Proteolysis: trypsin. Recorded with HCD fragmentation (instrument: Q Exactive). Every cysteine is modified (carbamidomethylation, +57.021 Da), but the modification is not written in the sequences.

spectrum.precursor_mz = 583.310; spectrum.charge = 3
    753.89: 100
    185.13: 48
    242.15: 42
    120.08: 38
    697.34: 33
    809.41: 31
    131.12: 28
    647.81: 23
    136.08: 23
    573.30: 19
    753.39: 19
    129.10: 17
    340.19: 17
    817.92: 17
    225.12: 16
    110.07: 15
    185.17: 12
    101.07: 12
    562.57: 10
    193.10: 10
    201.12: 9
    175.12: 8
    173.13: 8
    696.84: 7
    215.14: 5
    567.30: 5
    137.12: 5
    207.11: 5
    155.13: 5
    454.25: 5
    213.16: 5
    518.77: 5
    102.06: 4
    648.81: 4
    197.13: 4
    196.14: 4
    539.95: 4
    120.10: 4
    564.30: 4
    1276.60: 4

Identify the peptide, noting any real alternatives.
* IQLVEEELDR[+10.0083]AQER[+10.0083] [99%]

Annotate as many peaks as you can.
753.89 = y12++; 185.13 = y1+; 242.15 = b2+; 697.34 = y11++; 809.41 = y13-NH3++; 647.81 = y10++; 340.19 = y5++; 817.92 = y13++; 225.12 = b2-NH3+; 185.17 = internal-LV-CO; 101.07 = immonium Q; 454.25 = y7++; 213.16 = internal-LV; 518.77 = y8++; 102.06 = immonium E; 1276.60 = y10-H2O+

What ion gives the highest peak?
The signal at m/z 753.89 corresponds to y12++, namely the last 12 residues (LVEEELDRAQER), charge 2+.

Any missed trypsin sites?
Count: 0.

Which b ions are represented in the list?
b2.